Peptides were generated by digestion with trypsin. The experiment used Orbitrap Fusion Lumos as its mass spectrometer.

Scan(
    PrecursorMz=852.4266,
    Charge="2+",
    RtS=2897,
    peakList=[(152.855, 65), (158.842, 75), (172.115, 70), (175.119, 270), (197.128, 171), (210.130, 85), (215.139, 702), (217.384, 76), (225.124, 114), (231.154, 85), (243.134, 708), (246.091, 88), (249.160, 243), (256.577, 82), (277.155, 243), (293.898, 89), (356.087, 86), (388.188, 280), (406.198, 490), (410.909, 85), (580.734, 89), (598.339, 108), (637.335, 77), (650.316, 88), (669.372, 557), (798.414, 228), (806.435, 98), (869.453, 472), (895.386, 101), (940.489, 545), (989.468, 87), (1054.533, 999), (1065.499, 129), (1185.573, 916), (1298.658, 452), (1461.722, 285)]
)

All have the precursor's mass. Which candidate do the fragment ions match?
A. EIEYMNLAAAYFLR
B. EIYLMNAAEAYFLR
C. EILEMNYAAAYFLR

Option B.

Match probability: 99%
Fragment assignments: [(175.119, "y1"), (598.339, "y4"), (669.372, "y5"), (798.414, "y6"), (869.453, "y7"), (940.489, "y8"), (1054.533, "y9"), (1185.573, "y10"), (1298.658, "y11"), (1461.722, "y12"), (243.134, "b2"), (406.198, "b3"), (650.316, "b5"), (225.124, "b2-18"), (388.188, "b3-18"), (215.139, "a2"), (246.091, "int(MN)"), (249.160, "int(IY-28)"), (277.155, "int(IY)")]